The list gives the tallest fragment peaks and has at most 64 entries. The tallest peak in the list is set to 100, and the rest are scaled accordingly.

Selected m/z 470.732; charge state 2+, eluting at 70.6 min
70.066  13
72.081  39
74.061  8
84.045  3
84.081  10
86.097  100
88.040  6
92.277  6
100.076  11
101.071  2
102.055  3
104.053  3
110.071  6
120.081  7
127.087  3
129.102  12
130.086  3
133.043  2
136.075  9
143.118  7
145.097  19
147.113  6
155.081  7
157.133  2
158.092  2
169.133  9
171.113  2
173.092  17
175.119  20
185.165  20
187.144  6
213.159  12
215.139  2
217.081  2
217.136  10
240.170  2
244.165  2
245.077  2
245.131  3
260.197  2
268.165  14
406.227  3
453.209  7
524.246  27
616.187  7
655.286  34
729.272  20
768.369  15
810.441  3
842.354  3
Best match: ATLMAYDR
Reliability: 0.99
Mods: none
Elemental formula: C40H65N11O13S
Monoisotopic mass: 939.4484 Da
Bond coverage: 5 of 7
Source protein: RS16, ribosomal protein 16 40S small ribosomal subunit (RS16, B8BZD7)
Residues: 107-114
Observed mass: 939.449 Da
Ion assignments: T immonium (74.06), L/I immonium (86.10), D immonium (88.04), M immonium (104.05), Y immonium (136.08), a2 (145.10), b2-H2O (155.08), y1-NH3 (158.09), b2 (173.09), y1 (175.12), int. TL-CO (187.14), int. TL (215.14), int. LM-CO (217.14), int. LM (245.13), b3-H2O (268.17), y3 (453.21), y4 (524.25), y5 (655.29), y6 (768.37)

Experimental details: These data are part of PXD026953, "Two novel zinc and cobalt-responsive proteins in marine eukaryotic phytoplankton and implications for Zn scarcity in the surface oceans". The sample: organism: Thalassiosira pseudonana; strain: CCMP1335; material: whole cells; treatment: zinc added (no cobalt); time: log phase; medium: EDTA-buffered trace metal seawater medium. Cleaved with trypsin. Acquisition instrument: Q Exactive.